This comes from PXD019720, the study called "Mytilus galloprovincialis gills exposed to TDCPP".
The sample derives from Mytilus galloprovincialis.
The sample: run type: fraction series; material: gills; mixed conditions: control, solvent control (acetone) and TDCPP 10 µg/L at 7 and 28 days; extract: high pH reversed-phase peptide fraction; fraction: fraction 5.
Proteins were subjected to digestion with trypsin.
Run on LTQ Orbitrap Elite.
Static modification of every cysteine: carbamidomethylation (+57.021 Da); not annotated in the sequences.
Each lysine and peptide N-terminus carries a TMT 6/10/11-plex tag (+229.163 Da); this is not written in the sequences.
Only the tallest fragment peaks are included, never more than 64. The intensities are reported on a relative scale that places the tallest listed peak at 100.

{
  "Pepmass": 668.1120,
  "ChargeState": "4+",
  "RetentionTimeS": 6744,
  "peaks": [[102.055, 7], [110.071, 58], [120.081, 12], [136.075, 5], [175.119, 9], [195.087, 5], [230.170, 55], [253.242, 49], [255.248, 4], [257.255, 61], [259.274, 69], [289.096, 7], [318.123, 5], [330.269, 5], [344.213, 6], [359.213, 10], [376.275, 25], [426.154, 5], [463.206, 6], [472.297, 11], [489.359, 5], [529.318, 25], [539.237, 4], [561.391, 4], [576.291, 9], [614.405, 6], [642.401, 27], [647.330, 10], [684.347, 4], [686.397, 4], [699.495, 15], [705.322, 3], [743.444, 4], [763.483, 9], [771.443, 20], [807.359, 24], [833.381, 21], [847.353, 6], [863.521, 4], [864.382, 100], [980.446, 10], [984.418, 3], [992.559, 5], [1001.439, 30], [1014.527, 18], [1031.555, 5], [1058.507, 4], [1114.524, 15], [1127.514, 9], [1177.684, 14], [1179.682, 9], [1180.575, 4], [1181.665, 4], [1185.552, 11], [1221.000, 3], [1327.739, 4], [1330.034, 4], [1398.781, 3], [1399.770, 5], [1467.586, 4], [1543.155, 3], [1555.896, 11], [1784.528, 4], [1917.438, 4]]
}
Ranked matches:
- EIGLEQDKIALHGCAIQCR: 99%
Modified residues: only the fixed ones
Precursor mass error: -0.2 ppm
Matched intensity: 55%
Protein match: Pyruvate carboxylase (MGAL_10B012216, A0A8B6G4A3)
Protein positions: 374-392
Species: Mytilus galloprovincialis
Precursor neutral mass: 2668.419 Da
Assignments: 175.119 -> y1, 463.206 -> y3, 576.291 -> y4, 647.330 -> y5, 807.359 -> y6, 864.382 -> y7, 1001.439 -> y8, 1114.524 -> y9, 1185.552 -> y10, 359.213 -> b1, 472.297 -> b2, 529.318 -> b3, 642.401 -> b4, 771.443 -> b5, 1014.527 -> b7, 686.397 -> b8++, 1555.896 -> b10, 318.123 -> y2-NH3, 847.353 -> y7-NH3, 984.418 -> y8-NH3, 614.405 -> a4, 195.087 -> internal-HG, 289.096 -> internal-QC, 426.154 -> internal-HGCA, 102.055 -> immonium E, 110.071 -> immonium H, 230.170 -> cleaved tag